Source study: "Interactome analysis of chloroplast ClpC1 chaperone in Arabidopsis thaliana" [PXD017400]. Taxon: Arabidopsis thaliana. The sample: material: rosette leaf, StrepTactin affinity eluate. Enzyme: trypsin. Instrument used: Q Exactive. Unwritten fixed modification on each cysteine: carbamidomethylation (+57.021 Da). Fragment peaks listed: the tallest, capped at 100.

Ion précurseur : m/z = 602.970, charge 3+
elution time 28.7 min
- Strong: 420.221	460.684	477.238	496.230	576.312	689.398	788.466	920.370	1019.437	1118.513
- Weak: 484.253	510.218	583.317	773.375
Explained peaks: 420.221 [y4]; 460.684 [b8 2+]; 477.238 [y5]; 510.218 [b9 2+]; 576.312 [y6]; 689.398 [y7]; 788.466 [y8]; 920.370 [b8]; 1019.437 [b9]; 1118.513 [b10]
Ranked matches:
1. MDKN[+0.9840]SIDDVVLVGGSTR (prob. 0.80)
2. other (prob. 0.20)
Neutral mass: 1805.888 Da